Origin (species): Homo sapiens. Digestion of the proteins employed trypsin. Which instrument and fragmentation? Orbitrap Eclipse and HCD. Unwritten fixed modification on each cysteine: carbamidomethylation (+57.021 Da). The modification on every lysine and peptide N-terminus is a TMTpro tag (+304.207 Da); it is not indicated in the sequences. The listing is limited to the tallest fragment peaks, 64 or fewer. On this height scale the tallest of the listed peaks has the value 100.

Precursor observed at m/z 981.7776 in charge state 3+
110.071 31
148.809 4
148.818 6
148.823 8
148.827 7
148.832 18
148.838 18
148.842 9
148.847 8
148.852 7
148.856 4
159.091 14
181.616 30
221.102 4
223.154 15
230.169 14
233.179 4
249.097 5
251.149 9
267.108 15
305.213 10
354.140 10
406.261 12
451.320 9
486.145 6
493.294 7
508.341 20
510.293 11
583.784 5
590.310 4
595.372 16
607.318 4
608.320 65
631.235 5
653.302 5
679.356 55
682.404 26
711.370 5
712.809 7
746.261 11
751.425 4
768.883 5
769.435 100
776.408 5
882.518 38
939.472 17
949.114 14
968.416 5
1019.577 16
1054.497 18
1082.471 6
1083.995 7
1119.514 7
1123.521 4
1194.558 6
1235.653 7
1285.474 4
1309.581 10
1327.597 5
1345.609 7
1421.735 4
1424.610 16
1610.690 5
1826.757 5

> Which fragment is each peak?
451.320 → y1 +K
508.341 → y2 +G
595.372 → y3 +S
682.404 → y4 +S
769.435 → y5 +S
882.518 → y6 +I
1019.577 → y7 +H
510.293 → y7++
1235.653 → y9 +SE
1421.735 → y10 +W
711.370 → y10++
768.883 → y11++ +D
406.261 → b1 +T
493.294 → b2 +S
608.320 → b3 +D
679.356 → b4 +A
776.408 → b5 +P
939.472 → b6 +Y
1054.497 → b7 +D
751.425 → y5-H2O
1083.995 → y17-H3PO4++
1119.514 → y18-H3PO4++
590.310 → b3-H2O
1123.521 → b8-H3PO4
1194.558 → b9-H3PO4
1309.581 → b10-H3PO4
1424.610 → b11-H3PO4
1610.690 → b12-H3PO4
1826.757 → b14-H3PO4
1082.471 → b17-H3PO4++
949.114 → precursor-H3PO4+++
223.154 → int HI-CO
249.097 → int EH-H2O
251.149 → int HI
267.108 → int EH
354.140 → int SEH
110.071 → immonium H
159.091 → immonium W
305.213 → whole tag

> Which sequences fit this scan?
  TSDAPYDS[+79.9663]ADDWSEHISSSGK	near certain